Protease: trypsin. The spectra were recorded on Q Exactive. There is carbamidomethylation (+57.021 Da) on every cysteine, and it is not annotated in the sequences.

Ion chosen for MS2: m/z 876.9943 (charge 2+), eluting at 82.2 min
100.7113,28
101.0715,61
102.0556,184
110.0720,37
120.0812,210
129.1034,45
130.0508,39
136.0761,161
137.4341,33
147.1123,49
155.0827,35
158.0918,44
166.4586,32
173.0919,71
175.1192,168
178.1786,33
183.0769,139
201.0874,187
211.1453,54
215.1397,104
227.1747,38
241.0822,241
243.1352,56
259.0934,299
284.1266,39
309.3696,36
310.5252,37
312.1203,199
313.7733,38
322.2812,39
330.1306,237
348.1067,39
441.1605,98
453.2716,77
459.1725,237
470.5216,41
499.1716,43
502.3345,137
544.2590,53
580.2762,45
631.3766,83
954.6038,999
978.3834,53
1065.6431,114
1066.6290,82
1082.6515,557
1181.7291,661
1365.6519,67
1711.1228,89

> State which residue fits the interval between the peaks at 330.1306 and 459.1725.
The difference is 129.0419, which corresponds to glutamate (E), residue mass 129.0426.

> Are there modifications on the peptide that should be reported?
No, nothing to report.

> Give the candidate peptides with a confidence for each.
EAEEIVQPIIEILTR
Posterior probability: 99%
Runners-up: nothing close

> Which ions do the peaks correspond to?
175.1192 (y1) | 502.3345 (y4) | 631.3766 (y5) | 954.6038 (y8) | 1082.6515 (y9) | 1181.7291 (y10) | 201.0874 (b2) | 330.1306 (b3) | 459.1725 (b4) | 158.0918 (y1-NH3) | 1065.6431 (y9-NH3) | 183.0769 (b2-H2O) | 312.1203 (b3-H2O) | 441.1605 (b4-H2O) | 102.0556 (a1) | 173.0919 (a2) | 211.1453 (internal PI) | 215.1397 (internal LT) | 227.1747 (internal II) | 241.0822 (internal EE-H2O) | 243.1352 (internal EI) | 259.0934 (internal EE) | 453.2716 (internal PIIE) | 101.0715 (imm(Q))

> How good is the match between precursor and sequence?
Expected m/z 876.9907; deviation +4.1 ppm.